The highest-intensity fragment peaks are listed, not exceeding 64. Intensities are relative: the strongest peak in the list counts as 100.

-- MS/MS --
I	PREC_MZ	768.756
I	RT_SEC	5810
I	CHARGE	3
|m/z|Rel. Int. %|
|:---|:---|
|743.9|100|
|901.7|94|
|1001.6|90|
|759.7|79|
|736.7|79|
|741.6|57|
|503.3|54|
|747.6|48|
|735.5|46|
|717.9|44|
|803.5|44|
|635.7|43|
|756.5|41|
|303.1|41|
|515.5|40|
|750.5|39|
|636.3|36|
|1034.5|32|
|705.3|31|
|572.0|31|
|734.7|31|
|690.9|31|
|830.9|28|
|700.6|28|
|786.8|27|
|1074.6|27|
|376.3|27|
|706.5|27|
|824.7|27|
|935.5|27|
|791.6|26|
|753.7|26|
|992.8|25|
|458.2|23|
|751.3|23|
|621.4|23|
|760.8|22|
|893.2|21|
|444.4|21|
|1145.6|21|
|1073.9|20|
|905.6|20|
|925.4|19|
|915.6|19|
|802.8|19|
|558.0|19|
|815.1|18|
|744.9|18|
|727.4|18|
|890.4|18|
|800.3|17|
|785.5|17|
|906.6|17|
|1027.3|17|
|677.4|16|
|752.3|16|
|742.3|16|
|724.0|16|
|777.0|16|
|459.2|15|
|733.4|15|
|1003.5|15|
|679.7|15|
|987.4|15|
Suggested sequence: (tmt)-K(tmt)QISNLQQ(deam)SISDAEQR
Conf.: 0.65
Not ruled out: (tmt)-K(tmt)QISN(deam)LQQSISDAEQR (0.15); (tmt)-K(tmt)QISNLQ(deam)QSISDAEQR (0.10)
The fragments leave the site open.
Taxon: Homo sapiens; Measured neutral mass: 2303.246 Da
Assigned peaks (best match):
mz,ion
303.1,y2
458.2,b4^2+
503.3,y4
515.5,b5^2+
572.0,b6^2+
700.6,b8^2+
705.3,y6
743.9,b9^2+
791.6,b10-H2O^2+
800.3,y7-H2O or b10^2+
901.7,b12^2+
905.6,y8
915.6,b4
1001.6,b14^2+
1034.5,y9

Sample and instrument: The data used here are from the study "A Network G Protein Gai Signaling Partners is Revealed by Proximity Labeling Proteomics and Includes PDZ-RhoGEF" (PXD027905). The sample was prepared from Homo sapiens. Proteolytic enzyme: trypsin. Spectra were acquired by CID fragmentation; the instrument was Orbitrap Fusion. Fragment tolerance: 0.5 m/z.